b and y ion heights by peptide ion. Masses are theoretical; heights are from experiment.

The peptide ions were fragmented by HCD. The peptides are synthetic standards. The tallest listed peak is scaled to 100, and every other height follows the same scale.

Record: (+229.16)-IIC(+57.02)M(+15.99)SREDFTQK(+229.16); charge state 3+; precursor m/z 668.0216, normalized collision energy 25
<peaks>
343.254 (16) b1
376.276 (11) y1
456.338 (5) b2
503.772 (5) b6²⁺
504.334 (11) y2
576.814 (5) y7²⁺
605.382 (16) y3
616.369 (11) b3
625.807 (100) b8²⁺
752.450 (63) y4
813.895 (5) b11²⁺
830.405 (26) y11²⁺
867.477 (5) y5
996.520 (5) y6
</peaks>

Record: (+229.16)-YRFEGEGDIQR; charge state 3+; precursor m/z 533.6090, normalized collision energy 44
<peaks>
175.119 (53) y1
275.171 (13) b2²⁺
303.178 (10) y2
393.234 (10) b1
413.226 (9) b4²⁺
416.262 (52) y3
441.737 (2) b5²⁺
506.258 (9) b6²⁺
531.289 (5) y4
534.769 (10) b7²⁺
549.335 (1) b2
588.310 (22) y5
592.283 (100) b8²⁺
603.797 (1) y10²⁺
648.825 (3) b9²⁺
712.854 (3) b10²⁺
717.353 (4) y6
774.374 (15) y7
825.446 (1) b4
903.417 (4) y8
1050.485 (5) y9
1183.558 (5) b8
</peaks>

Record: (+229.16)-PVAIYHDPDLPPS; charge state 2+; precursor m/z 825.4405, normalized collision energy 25
<peaks>
203.103 (8) y2
300.155 (100) y3
413.239 (3) y4
455.771 (1) b6²⁺
497.328 (1) b3
513.284 (10) b7²⁺
610.413 (3) b4
619.324 (20) b9²⁺
625.319 (5) y6
675.866 (36) b10²⁺
724.393 (20) b11²⁺
772.919 (1) b12²⁺
773.476 (5) b5
910.535 (4) b6
1025.562 (15) b7
1237.641 (6) b9
1350.725 (26) b10
</peaks>

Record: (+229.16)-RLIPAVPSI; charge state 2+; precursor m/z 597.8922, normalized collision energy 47
<peaks>
132.102 (17) y1
219.134 (93) y2
316.187 (72) y3
355.250 (100) b4²⁺
386.271 (82) b1
390.768 (73) b5²⁺
415.255 (1) y4
440.303 (8) b6²⁺
488.829 (2) b7²⁺
499.355 (35) b2
612.439 (39) b3
709.492 (24) b4
780.529 (92) b5
879.598 (11) b6
</peaks>

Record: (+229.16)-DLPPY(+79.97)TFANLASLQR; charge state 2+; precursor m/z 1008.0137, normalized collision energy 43
<peaks>
175.119 (10) y1
303.178 (3) y2
345.197 (100) b1
416.262 (3) y3
458.281 (19) b2
503.294 (4) y4
555.334 (6) b3
574.331 (5) y5
687.415 (3) y6
779.377 (2) y13²⁺
801.458 (3) y7
872.495 (4) y8
1019.563 (4) y9
1120.611 (3) y10
1363.641 (1) y11
1557.746 (3) y13
</peaks>

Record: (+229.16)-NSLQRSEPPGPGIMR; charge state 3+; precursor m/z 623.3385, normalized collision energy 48
<peaks>
175.119 (100) y1
287.163 (4) y5²⁺
306.159 (8) y2
344.213 (25) b1
364.200 (4) y7²⁺
412.726 (5) y8²⁺
414.748 (18) b5²⁺
419.243 (4) y3
431.245 (52) b2
522.785 (19) b7²⁺
544.329 (37) b3
571.312 (13) b8²⁺
573.318 (12) y5
619.838 (5) b9²⁺
630.339 (23) y6
648.349 (19) b10²⁺
672.388 (20) b4
725.386 (7) b12²⁺
727.392 (29) y7
824.445 (34) y8
1040.519 (5) y10
</peaks>

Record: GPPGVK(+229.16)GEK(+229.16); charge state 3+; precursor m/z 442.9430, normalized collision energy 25
<peaks>
155.081 (15) b2
252.134 (1) b3
309.156 (1) b4
376.276 (4) y1
383.245 (2) b6²⁺
408.224 (2) b5
460.302 (11) y4²⁺
509.837 (3) y5²⁺
538.347 (14) y6²⁺
562.340 (6) y3
586.874 (100) y7²⁺
</peaks>

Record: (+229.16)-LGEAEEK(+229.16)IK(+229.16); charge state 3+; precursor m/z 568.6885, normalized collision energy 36
<peaks>
343.254 (35) b1
376.276 (98) y1
400.276 (11) b2
423.812 (41) y3²⁺
488.334 (49) y4²⁺
489.360 (28) y2
529.318 (29) b3
552.855 (11) y5²⁺
588.374 (41) y6²⁺
600.355 (15) b4
608.353 (30) b7²⁺
652.895 (10) y7²⁺
664.895 (21) b8²⁺
681.406 (100) y8²⁺
729.398 (35) b5
858.441 (21) b6
</peaks>

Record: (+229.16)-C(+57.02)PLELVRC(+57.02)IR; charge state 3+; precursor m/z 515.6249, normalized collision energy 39
<peaks>
175.119 (39) y1
288.203 (7) y2
302.671 (2) y4²⁺
352.205 (4) y5²⁺
390.201 (100) b1
408.747 (54) y6²⁺
448.234 (16) y3
473.269 (2) y7²⁺
487.254 (6) b2
529.811 (1) y8²⁺
549.321 (13) b7²⁺
578.337 (46) y9²⁺
600.338 (23) b3
604.335 (1) y4
629.336 (10) b8²⁺
685.878 (7) b9²⁺
703.403 (1) y5
729.380 (34) b4
816.487 (1) y6
842.464 (8) b5
941.533 (1) b6
1155.667 (1) y9
</peaks>

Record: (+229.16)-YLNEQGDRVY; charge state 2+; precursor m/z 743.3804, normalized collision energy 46
<peaks>
182.081 (9) y1
281.150 (5) y2
393.234 (100) b1
437.251 (44) y3
506.318 (48) b2
609.299 (5) y5
620.361 (57) b3
737.358 (12) y6
749.403 (29) b4
877.462 (7) b5
934.483 (4) b6
980.443 (5) y8
1049.510 (11) b7
1093.527 (7) y9
</peaks>